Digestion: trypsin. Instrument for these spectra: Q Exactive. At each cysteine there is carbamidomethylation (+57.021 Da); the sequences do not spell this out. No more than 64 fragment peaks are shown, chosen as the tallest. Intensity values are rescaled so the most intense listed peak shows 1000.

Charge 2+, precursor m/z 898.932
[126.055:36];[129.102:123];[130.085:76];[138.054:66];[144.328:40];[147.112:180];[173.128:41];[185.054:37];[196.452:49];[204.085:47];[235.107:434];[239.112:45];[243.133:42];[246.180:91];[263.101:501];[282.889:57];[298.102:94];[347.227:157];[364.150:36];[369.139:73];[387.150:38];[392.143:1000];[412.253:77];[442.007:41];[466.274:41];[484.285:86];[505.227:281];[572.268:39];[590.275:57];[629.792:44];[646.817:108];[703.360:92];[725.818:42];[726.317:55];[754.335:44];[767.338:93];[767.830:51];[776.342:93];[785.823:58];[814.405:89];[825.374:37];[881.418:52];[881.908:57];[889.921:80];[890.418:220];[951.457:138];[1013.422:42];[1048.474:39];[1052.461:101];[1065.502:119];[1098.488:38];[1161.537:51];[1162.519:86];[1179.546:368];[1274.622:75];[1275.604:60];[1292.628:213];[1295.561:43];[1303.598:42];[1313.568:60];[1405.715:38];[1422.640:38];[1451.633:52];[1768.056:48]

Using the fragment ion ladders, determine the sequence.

Precursor record: m/z 898.932 | charge 2+ | neutral mass 1795.849 Da.

Take water plus a proton (19.018) as the start and read the y series from the C-terminus:
y1 147.112: +128.094 = K
y2 246.180: +99.068 = V
y3 347.227: +101.047 = T
y4 484.285: +137.058 = H
y? 814.405: +330.120 = a gap (residues unknown)
y? 951.457: +137.052 = H
y? 1065.502: +114.045 = N
y? 1179.546: +114.044 = N
y? 1292.628: +113.082 = L/I
y? 1405.715: +113.087 = L/I
What remains between the final y ion and the whole peptide (MH+)? 391.14 = a gap (residues unknown)

b series, N-terminal residue first, counted from a proton (1.007):
b2 263.101: +262.094 = maybe D + F, or M + M; order not shown
b3 392.143: +129.042 = E
b4 505.227: +113.084 = L/I
b? 1098.488: +593.261 = a gap (residues unknown)
b? 1313.568: +215.080 = maybe N + T, or Q + S; order not shown

From b 1098.488, y 814.405 and the neutral mass: 115.03 = D

Combined: [262.094]ELLNNHD[215.080]HTVK. These steps give only the mass of each gap. I and L are not distinguished.

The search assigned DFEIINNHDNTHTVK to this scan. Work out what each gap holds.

DF accounts for the 262.094 gap (calc. 262.095).
NT accounts for the 215.080 gap (calc. 215.091).
Whole peptide: calculated 1795.849 Da, measured 1795.849.

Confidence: 99%
Marked peaks: 147.112 -> y1, 246.180 -> y2, 347.227 -> y3, 484.285 -> y4, 814.405 -> y7, 951.457 -> y8, 1065.502 -> y9, 1179.546 -> y10, 590.275 -> y10^2+, 1292.628 -> y11, 646.817 -> y11^2+, 1405.715 -> y12, 703.360 -> y12^2+, 263.101 -> b2, 392.143 -> b3, 505.227 -> b4, 1098.488 -> b9, 1313.568 -> b11, 725.818 -> b12^2+, 776.342 -> b13^2+, 129.102 -> y1-18, 130.085 -> y1-17, 466.274 -> y4-18, 1048.474 -> y9-17, 1161.537 -> y10-18, 1162.519 -> y10-17, 1274.622 -> y11-18, 1275.604 -> y11-17, 1295.561 -> b11-18, 767.338 -> b13-18^2+, 767.830 -> b13-17^2+, 235.107 -> a2, 364.150 -> a3, 889.921 -> precursor-18^2+, 890.418 -> precursor-17^2+, 239.112 -> TH internal, 243.133 -> EI internal, 726.317 -> b12^2+ iso1